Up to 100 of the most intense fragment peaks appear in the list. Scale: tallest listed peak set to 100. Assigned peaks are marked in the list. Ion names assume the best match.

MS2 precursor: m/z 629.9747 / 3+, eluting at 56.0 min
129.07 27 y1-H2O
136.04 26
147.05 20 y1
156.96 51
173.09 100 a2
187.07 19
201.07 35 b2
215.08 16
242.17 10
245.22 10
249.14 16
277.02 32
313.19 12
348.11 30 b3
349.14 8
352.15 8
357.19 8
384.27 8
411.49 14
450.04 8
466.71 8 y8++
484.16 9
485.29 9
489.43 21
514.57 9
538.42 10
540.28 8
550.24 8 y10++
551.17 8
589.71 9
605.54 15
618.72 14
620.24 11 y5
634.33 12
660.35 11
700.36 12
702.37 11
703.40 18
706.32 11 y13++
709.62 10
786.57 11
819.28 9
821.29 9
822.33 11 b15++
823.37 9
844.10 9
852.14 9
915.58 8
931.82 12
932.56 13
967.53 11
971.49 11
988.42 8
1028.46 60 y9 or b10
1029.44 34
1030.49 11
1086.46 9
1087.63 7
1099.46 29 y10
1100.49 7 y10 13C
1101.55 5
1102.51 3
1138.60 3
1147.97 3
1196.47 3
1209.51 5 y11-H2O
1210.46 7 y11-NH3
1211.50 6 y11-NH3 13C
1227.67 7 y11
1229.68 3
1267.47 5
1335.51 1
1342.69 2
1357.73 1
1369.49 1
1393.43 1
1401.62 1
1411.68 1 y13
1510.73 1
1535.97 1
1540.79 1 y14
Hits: {"TVFEALQAPACHENMVK": "confident, 99%"}
Mods: none; Calculated mass: 1886.9019 Da; Mass error: +0.2 ppm; Bond coverage: 9 of 16; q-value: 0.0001; Protein: AP-2 complex subunit alpha-1 (Ap2a1, P17426); Position in protein: 482-498; Measured neutral mass: 1886.902 Da; Stretches of unproven order: T1-V2, A5-L6, A8-P9, A10-H12, E13-M15

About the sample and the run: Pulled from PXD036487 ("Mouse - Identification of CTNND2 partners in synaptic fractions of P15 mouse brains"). In terms of species, the sample is from Mus musculus. Sample details: strain: Swiss; material: brain synaptic membrane fraction; time: postnatal day 15. Protein digestion was performed with trypsin. Data were collected with HCD fragmentation on Orbitrap Fusion. Expect fragment mass errors of up to 0.5 m/z.